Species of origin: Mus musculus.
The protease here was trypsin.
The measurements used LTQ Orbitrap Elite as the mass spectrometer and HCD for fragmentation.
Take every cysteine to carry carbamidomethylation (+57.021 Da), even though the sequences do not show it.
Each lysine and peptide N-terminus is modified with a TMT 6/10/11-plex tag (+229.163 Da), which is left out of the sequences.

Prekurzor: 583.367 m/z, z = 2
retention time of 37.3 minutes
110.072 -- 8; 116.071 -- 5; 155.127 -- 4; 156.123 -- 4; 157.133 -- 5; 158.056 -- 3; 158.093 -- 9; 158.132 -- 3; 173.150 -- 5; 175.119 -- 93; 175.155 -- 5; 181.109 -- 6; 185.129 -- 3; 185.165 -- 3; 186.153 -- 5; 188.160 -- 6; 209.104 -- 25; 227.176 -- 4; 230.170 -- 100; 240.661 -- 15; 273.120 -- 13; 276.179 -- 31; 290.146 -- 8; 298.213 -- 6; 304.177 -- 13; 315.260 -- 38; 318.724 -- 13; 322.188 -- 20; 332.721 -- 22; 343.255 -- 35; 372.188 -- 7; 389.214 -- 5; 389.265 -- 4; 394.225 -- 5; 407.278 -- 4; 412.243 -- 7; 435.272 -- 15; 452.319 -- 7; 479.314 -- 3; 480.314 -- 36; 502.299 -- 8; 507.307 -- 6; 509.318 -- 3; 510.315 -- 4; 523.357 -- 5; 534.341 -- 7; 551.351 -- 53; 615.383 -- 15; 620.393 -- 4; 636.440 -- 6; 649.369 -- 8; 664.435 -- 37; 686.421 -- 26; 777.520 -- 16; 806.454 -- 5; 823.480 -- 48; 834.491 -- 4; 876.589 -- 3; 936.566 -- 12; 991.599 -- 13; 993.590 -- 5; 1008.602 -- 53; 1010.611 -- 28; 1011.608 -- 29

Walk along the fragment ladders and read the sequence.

For the precursor at m/z 583.367 in charge state 2+, the neutral mass is 1164.719 Da.

y ladder, read from the C-terminal end, beginning with water plus a proton (19.018):
y1 175.119: +156.101 = R
y2 290.146: +115.027 = D
y3 389.214: +99.068 = V
y4 502.299: +113.085 = L/I
y5 615.383: +113.084 = L/I
y6 686.421: +71.038 = A
y7 823.480: +137.059 = H
Difference between MH+ and the last y ion: 342.25 = L/I with the terminal +229.16

b ladder, read from the N-terminal end, beginning with a proton (1.007):
b1 343.255: +342.248 = L/I with the terminal +229.16
b2 480.314: +137.059 = H
b3 551.351: +71.037 = A
b4 664.435: +113.084 = L/I
b5 777.520: +113.085 = L/I
b6 876.589: +99.069 = V
Last b ion to MH+ minus water: 271.13 = a gap, perhaps D + R

Assigned peptide IHALLVDR, theoretical mass 1164.718 Da. Note that the steps do not separate L from I.

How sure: almost certain
Annotated peaks:
  230.17 whole tag
  175.12 y_1
  551.35 b_3
  823.48 y_7
  315.26 a_1
  664.44 b_4
  480.31 b_2
  343.26 b_1
  686.42 y_6
  209.10 HA internal
  332.72 b_4^2+
  322.19 HAL internal
  777.52 b_5
  435.27 HALL internal
  615.38 y_5
  273.12 y_2-17
  158.09 y_1-17
  502.30 y_4
  110.07 H immonium
  290.15 y_2
  452.32 a_2
  412.24 y_7^2+
  372.19 y_3-17
  298.21 ALL internal
  181.11 HA-28 internal
  636.44 a_4
  523.36 a_3
  806.45 y_7-17
  389.21 y_3
  157.13 AL-28 internal
  227.18 LL internal
  389.27 b_5^2+
  876.59 b_6
  185.13 AL internal